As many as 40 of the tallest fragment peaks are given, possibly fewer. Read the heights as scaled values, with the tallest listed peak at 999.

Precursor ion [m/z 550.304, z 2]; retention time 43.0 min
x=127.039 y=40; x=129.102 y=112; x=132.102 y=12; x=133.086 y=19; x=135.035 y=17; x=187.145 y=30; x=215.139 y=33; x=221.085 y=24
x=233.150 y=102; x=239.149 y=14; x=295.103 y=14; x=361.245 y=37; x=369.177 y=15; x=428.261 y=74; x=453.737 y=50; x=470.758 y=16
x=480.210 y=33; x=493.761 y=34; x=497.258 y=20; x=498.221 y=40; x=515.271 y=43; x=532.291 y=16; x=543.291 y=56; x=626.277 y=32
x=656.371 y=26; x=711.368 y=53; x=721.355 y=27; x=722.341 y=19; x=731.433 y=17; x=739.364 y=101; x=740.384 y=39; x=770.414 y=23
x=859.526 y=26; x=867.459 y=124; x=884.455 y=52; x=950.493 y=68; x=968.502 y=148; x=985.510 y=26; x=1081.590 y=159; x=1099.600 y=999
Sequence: (-17.03)-QEKEQIKTL, probability 0.99
PTMs: cyclisation to pyroglutamate on the N-terminus
Formula: C48H82N12O17
Matched intensity: 68%
Backbone bonds with an ion: 7 of 8
Measured neutral mass: 1098.593 Da
Interpreted peaks:
x=127.039 y=40 ?; x=129.102 y=112 ?; x=132.102 y=12 y1; x=133.086 y=19 ?; x=135.035 y=17 ?; x=187.145 y=30 ?; x=215.139 y=33 y2-H2O; x=221.085 y=24 ?
x=233.150 y=102 y2; x=239.149 y=14 ?; x=295.103 y=14 ?; x=361.245 y=37 y3; x=369.177 y=15 b3; x=428.261 y=74 ?; x=453.737 y=50 ?; x=470.758 y=16 ?
x=480.210 y=33 b4-H2O; x=493.761 y=34 ?; x=497.258 y=20 ?; x=498.221 y=40 b4; x=515.271 y=43 ?; x=532.291 y=16 ?; x=543.291 y=56 ?; x=626.277 y=32 b5
x=656.371 y=26 ?; x=711.368 y=53 a6; x=721.355 y=27 b6-H2O; x=722.341 y=19 b6-NH3; x=731.433 y=17 y6; x=739.364 y=101 b6; x=740.384 y=39 ?; x=770.414 y=23 ?
x=859.526 y=26 y7; x=867.459 y=124 b7; x=884.455 y=52 ?; x=950.493 y=68 b8-H2O; x=968.502 y=148 b8; x=985.510 y=26 ?; x=1081.590 y=159 ?; x=1099.600 y=999 parent

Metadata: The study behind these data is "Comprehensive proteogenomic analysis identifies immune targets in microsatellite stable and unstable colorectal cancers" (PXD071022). Sample source (organism): Homo sapiens. The peptides were measured without protease digestion. MS used: Orbitrap Ascend.